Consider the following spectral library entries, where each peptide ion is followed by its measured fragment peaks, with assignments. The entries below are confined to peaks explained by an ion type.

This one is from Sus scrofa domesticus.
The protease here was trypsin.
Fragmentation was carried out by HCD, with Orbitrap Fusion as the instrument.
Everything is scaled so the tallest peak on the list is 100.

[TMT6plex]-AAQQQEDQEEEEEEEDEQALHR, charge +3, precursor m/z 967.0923
101.071 13 imm Q
102.055 13 imm E
175.119 33 y1
230.170 17 tag ion
231.097 17 internal EE-CO
240.097 28 internal QE-H2O
241.082 60 internal EE-H2O
244.092 16 internal DQ
258.109 15 internal QE
259.092 52 internal EE
301.208 29 b1
312.178 41 y2
355.126 16 internal QED-H2O
370.123 25 internal EEE-H2O
372.244 47 b2
373.137 18 internal QED
388.135 22 internal EEE
425.263 20 y3
496.298 37 y4
500.303 100 b3
514.223 10 internal QQQE
600.363 16 a4
624.358 18 y5
628.361 72 b4
753.400 34 y6
756.419 90 b5
868.426 38 y7
885.461 57 b6
997.471 39 y8
1000.489 46 b7
1126.510 29 y9
1128.544 19 b8
1237.539 14 y10-H2O
Assignment confidence: firm

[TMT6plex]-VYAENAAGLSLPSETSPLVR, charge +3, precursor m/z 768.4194
102.055 5 imm E
157.097 3 internal PS-CO
158.092 4 y1-NH3
175.118 16 y1
185.092 5 internal PS
211.144 4 internal LP
230.170 15 tag ion
240.133 10 internal GLS-H2O
244.093 4 internal EN
258.144 5 internal GLS
274.187 4 y2
329.239 7 b1
415.182 3 internal PSET
467.297 9 y4-NH3
484.324 9 y4
492.301 10 b2
493.268 3 y9++
563.338 21 b3
571.355 7 y5
672.403 14 y6
692.381 31 b4
801.444 10 y7
806.423 51 b5
877.460 29 b6
888.477 18 y8
931.477 4 b7-NH3
948.497 22 b7
967.518 6 y9-H2O
985.529 100 y9
1005.520 29 b8
1098.619 4 y10
1118.607 3 b9
1185.645 9 y11
1187.627 10 b10-H2O
Assignment confidence: firm